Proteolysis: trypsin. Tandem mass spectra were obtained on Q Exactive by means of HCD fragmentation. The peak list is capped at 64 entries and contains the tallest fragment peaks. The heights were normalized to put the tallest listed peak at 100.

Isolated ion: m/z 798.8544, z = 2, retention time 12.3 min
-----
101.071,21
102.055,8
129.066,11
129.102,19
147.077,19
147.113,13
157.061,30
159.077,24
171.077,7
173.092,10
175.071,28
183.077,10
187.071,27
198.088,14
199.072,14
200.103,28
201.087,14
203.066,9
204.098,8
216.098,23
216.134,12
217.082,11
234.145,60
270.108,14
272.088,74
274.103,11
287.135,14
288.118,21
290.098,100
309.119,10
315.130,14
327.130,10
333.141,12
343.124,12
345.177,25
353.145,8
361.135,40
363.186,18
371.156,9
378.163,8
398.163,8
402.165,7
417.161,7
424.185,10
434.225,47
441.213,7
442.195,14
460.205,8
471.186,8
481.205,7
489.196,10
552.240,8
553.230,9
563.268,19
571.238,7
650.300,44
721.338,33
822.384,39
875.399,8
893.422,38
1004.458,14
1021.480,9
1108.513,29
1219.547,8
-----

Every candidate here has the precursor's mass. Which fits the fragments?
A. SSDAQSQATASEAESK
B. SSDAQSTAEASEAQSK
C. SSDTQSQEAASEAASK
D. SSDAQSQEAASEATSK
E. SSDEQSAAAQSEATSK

Answer: A, SSDAQSQATASEAESK.

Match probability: 99%
Assignments:
y1: 147.113
y2: 234.145
y3: 363.186
y4: 434.225
y5: 563.268
y6: 650.300
y7: 721.338
y8: 822.384
y9: 893.422
y10: 1021.480
y11: 1108.513
b2: 175.071
b3: 290.098
b4: 361.135
b5: 489.196
y1-H2O: 129.102
y2-H2O: 216.134
y3-H2O: 345.177
y10-NH3: 1004.458
y12-NH3: 1219.547
b2-H2O: 157.061
b3-H2O: 272.088
b4-H2O: 343.124
b5-H2O: 471.186
a2: 147.077
a4: 333.141
internal-AS: 159.077
internal-AT: 173.092
internal-EA-H2O: 183.077
internal-DA: 187.071
internal-QS-H2O: 198.088
internal-SE-H2O: 199.072
internal-AQ: 200.103
internal-EA: 201.087
internal-SD: 203.066
internal-QS: 216.098
internal-SE: 217.082
internal-ASE-H2O: 270.108
internal-SDA: 274.103
internal-AQS: 287.135
internal-ASE: 288.118
internal-DAQ: 315.130
internal-SDAQ: 402.165
internal-SEAE: 417.161
imm(Q): 101.071
imm(E): 102.055